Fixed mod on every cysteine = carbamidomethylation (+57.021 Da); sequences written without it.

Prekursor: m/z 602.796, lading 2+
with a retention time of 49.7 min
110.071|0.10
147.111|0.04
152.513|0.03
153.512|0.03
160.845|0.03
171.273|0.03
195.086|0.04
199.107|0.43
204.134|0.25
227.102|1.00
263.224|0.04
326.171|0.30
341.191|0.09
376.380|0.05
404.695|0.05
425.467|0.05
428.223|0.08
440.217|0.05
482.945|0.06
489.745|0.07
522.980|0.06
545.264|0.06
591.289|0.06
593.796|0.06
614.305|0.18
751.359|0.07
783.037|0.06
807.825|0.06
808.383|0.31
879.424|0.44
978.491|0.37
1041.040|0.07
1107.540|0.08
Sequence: PEVAGHWSHGK
P(correct): 0.99
PTMs: none | Explained intensity: 88% | Bond coverage: 10 of 10 | Protein match: Kelch domain-containing protein 9 (KLHDC9, Q8NEP7) | Position in protein: 217-227 | Order taken from the database: none
Assigned peaks:
110.071 imm. H
147.111 y(1)
195.086 GH internal
199.107 a(2)
204.134 y(2)
227.102 b(2)
326.171 b(3)
341.191 y(3)
404.695 y(7) 2+
428.223 y(4)
440.217 y(8) 2+
489.745 y(9) 2+
545.264 y(10)-H2O 2+
591.289 b(6)
593.796 prec-H2O 2+
614.305 y(5)
751.359 y(6)
808.383 y(7)
879.424 y(8)
978.491 y(9)
1107.540 y(10)

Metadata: The sample material stems from Homo sapiens. Fragmentation technique: HCD.